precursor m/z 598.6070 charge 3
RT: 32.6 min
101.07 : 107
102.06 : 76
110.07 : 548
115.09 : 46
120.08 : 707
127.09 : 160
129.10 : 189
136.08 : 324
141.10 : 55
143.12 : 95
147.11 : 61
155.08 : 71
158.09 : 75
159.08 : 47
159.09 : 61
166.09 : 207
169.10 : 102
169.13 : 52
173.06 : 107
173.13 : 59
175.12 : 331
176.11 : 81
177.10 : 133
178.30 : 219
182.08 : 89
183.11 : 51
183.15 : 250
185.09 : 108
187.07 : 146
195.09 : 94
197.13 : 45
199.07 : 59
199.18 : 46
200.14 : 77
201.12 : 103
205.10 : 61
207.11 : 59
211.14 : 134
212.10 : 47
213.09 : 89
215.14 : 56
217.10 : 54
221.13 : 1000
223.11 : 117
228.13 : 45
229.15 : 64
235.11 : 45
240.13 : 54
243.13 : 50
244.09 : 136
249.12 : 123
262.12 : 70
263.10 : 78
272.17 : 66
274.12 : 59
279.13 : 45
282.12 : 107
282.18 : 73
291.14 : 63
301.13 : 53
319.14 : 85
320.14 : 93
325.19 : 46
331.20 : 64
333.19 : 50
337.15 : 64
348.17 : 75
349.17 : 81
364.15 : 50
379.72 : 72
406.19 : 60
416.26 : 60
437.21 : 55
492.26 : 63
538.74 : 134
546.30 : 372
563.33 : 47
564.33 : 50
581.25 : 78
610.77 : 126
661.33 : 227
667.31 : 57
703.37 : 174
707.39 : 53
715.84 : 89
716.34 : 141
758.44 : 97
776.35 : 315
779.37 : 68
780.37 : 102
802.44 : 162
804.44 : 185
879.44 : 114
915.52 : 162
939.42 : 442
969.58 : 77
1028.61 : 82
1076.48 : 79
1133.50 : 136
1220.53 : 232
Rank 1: TFDPLSGHYDDGGVSAR
Confidence: 0.99
Mods: none
Formula: C77H112N22O28
Share of listed intensity explained: 54%
Precursor neutral mass: 1792.799 Da
Specificity: one end was not made by the enzyme
Assigned peaks: 221.13 [a2]; 120.08 [immonium F]; 110.07 [immonium H]; 939.42 [y9]; 546.30 [y6]; 175.12 [y1]; 136.08 [immonium Y]; 776.35 [y8]; 183.15 [int. PL-CO]; 1220.53 [y12]; 716.34 [y14^2 M+1]; 1133.50 [b10]; 211.14 [int. PL]; 538.74 [y10^2]; 610.77 [y12^2]; 249.12 [b2]; 185.09 [int. DP-CO]; 282.12 [int. SGH]; 173.06 [int. DG]; 201.12 [int. LS]; 195.09 [int. GH]; 715.84 [y14^2]; 213.09 [int. DP]; 1076.48 [y10]; 263.10 [int. FD]; 158.09 [y1-NH3]; 492.26 [int. PLSGH]; 173.13 [int. LS-CO]; 667.31 [y13^2]; 301.13 [int. HY]; 183.11 [int. LS-H2O]; 364.15 [b3]; 333.19 [y3]; 159.08 [int. SA]; 235.11 [int. FD-CO]

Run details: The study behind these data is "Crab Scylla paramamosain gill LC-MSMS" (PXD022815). The sample under study is from Scylla paramamosain. The protease used was trypsin. Acquisition details: instrument Orbitrap Fusion Lumos, fragmentation HCD.